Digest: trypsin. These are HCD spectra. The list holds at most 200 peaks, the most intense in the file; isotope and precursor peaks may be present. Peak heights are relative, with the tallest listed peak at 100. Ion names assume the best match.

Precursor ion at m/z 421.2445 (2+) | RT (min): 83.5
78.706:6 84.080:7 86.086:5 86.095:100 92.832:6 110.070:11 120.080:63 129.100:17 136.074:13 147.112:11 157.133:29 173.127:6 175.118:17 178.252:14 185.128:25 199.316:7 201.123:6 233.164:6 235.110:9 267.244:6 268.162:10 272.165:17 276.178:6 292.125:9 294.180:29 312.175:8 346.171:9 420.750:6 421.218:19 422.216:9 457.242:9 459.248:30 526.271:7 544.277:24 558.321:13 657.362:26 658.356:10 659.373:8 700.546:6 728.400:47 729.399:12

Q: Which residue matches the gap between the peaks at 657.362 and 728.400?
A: Observed difference: 71.038. Matching residue: alanine (A). Residue mass: 71.037.

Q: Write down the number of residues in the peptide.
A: Its length is 7 residues.

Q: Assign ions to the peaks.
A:
147.112	y1 +K
294.180	y2 +F
457.242	y3 +Y
544.277	y4 +S
657.362	y5 +L
728.400	y6 +A
185.128	b2 +IA
129.100	y1-H2O
526.271	y4-H2O
157.133	a2
173.127	LS-CO internal
201.123	LS internal
84.080	imm. K-NH3
86.095	imm. L/I
120.080	imm. F
136.074	imm. Y
729.399	y6+i

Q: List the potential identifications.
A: IALSYFK
Certainty: confident

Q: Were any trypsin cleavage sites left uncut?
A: Missed cleavages: none.

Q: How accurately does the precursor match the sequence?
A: m/z (calc) = 421.2445; error = -0.1 ppm.